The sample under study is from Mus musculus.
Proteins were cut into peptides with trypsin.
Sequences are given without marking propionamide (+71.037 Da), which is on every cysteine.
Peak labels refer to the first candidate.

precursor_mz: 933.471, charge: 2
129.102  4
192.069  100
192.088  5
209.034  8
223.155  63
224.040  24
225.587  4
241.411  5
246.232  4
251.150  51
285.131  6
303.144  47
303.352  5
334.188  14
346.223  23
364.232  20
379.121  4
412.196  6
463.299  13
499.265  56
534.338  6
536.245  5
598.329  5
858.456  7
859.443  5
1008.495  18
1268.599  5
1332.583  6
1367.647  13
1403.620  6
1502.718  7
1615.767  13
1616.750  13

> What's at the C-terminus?
F = phenylalanine.

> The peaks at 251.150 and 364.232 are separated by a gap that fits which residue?
The match is leucine or isoleucine (L/I): gap 113.082, residue mass 113.084.

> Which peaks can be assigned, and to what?
- a2, 223.155
- b2, 251.150
- y2-H2O, 285.131
- y2, 303.144
- PVH internal, 334.188
- b3-H2O, 346.223
- b3, 364.232
- b4, 463.299
- y4, 499.265
- b5, 534.338
- y5, 598.329
- y7, 858.456
- b9, 1008.495
- b11, 1268.599
- y11, 1332.583
- b12, 1367.647
- y12, 1403.620
- y13, 1502.718
- y14, 1615.767

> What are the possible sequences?
HIIVACEGNPYVPVHF
Probability correct: 0.99

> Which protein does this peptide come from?
Ribonuclease pancreatic (Rnase1, P00683), residues 130 to 145 (not unique: other genes encoding it, 2).